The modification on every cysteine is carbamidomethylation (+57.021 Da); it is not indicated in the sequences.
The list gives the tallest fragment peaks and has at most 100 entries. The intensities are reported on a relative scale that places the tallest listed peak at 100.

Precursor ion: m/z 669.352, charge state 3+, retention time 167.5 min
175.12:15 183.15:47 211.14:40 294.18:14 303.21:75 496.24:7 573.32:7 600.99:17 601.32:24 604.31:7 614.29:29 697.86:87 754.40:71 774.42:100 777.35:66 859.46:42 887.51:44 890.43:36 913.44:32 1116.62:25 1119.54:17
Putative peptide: ERAEQYLTQLGLWDKR
ID confidence: near certain
Modified residues: none
Molecular formula: C89H140N26O27
Matched intensity: 52%
Bonds covered: 9 of 15
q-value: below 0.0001
Protein match: ABC transporter-ATP binding subunit (yadG, Q88LN4)
Position in protein: 115-130
Neutral mass: 2005.034 Da
Stretches of unproven order: E1-Q5, G11-L12, W13-D14
Peak annotations:
175.12  y1
303.21  y2
604.31  y4
774.42  y6
887.51  y7
1116.62  y9
614.29  b5
777.35  b6
890.43  b7
496.24  b8(2+)
1119.54  b9

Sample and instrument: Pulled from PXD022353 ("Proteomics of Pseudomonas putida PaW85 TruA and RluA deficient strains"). Organism of origin: Pseudomonas putida KT2440. The sample: strain: PaW85 (KT2440 isogenic); material: whole cells; genotype: truA deletion; medium: M9 glucose + casamino acids; time: mid-log phase. Cleaved with trypsin. The measurements were made on LTQ Orbitrap XL.